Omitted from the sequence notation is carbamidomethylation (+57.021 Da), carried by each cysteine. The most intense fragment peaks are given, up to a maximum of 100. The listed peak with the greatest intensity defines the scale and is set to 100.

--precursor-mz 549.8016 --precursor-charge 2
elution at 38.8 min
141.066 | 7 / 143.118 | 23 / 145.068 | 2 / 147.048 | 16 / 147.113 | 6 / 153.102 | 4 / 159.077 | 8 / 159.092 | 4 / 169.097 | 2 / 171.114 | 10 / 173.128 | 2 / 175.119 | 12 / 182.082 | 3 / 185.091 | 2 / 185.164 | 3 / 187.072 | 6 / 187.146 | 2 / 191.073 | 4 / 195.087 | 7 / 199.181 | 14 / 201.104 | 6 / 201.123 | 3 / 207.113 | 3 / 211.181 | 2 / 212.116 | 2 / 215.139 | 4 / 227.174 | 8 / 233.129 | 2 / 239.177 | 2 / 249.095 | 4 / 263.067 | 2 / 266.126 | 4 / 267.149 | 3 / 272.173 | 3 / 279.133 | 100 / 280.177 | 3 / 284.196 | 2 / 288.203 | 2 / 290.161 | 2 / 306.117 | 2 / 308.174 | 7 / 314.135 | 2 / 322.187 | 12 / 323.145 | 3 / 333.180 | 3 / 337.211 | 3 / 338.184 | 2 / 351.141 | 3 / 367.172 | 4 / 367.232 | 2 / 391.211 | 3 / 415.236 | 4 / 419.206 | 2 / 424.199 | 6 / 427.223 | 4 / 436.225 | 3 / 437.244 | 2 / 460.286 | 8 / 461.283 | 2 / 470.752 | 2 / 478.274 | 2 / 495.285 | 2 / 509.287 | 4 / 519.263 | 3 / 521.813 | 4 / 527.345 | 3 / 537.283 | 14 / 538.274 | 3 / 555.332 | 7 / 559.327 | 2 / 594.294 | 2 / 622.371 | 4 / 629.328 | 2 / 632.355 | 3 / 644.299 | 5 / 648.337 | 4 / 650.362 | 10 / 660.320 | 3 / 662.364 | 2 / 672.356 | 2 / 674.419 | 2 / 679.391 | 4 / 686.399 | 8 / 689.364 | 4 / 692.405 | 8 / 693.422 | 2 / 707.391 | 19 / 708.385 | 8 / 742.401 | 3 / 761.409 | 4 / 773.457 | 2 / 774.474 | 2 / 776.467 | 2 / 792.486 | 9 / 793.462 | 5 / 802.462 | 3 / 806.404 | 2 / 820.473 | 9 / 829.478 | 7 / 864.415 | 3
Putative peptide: GLLTQHGIPY [0.98]
Intensity explained: 39%; Backbone bonds with an ion: 6 of 9; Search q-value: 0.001; Taxon: Homo sapiens; Precursor neutral mass: 1097.589 Da; Termini: one end was not made by the enzyme
Assigned peaks:
y1	182.082
y2	279.133
b2	171.114
b3	284.196
b6	650.362
b7	707.391
b8	820.473
b2-H2O	153.102
b4-H2O	367.232
b5-H2O	495.285
b6-H2O	632.355
b7-H2O	689.364
b8-H2O	802.462
a2	143.118
a6	622.371
a7	679.391
internal HGI	308.174
internal TQH	367.172
internal TQHG	424.199

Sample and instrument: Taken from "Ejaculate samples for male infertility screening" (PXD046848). The origin of the sample is Homo sapiens. Digestion of the proteins employed trypsin. MS/MS acquired on Q Exactive HF.